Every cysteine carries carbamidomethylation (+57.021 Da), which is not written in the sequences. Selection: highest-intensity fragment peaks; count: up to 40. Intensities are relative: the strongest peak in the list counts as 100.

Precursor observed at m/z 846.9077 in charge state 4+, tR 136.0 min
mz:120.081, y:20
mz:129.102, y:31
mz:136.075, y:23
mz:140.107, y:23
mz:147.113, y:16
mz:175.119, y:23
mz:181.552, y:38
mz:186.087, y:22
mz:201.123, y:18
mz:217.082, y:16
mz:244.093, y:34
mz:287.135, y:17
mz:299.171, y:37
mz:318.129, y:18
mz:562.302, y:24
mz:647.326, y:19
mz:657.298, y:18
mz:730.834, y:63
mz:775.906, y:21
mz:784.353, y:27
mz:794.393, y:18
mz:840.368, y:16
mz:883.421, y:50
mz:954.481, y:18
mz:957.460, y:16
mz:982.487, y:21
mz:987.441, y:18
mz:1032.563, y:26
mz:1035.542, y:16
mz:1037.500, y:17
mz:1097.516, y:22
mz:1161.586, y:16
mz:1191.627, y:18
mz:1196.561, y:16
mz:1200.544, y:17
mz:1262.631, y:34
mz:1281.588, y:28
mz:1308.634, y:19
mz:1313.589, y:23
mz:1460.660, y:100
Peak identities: y1 at 175.119, y5 at 647.326, y6 at 794.393, y7 at 957.460, y9 at 1200.544, y11 at 1460.660, y11^2 at 730.834, b8 at 784.353, b9 at 883.421, b10 at 982.487, b11 at 1097.516, b13 at 1313.589, b13^2 at 657.298, int(QG) at 186.087, int(SE) at 217.082, int(QD) at 244.093, int(TQG) at 287.135, int(QGI) at 299.171, imm(F) at 120.081, imm(Y) at 136.075
Leading candidate: RGPQAGGCVVDSEVLTQGIPYQDYFYTAHR, probability 90%
Modified residues: only the fixed ones | Calculated monoisotopic mass: 3383.5993 Da | Backbone bonds with an ion: 11 of 29 | Measured neutral mass: 3383.602 Da

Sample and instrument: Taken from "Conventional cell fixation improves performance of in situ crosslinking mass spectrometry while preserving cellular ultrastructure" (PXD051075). The study covers Escherichia coli and Homo sapiens. Conditions of this sample: strain: A549; material: cells; treatment: no fixation; dose: 1 mM labeling reagent; time: 30 min labeling; medium: Ham's F-12K with 10% FBS. The peptides result from digestion with trypsin. The instrument was Orbitrap Eclipse, and the fragmentation method was HCD.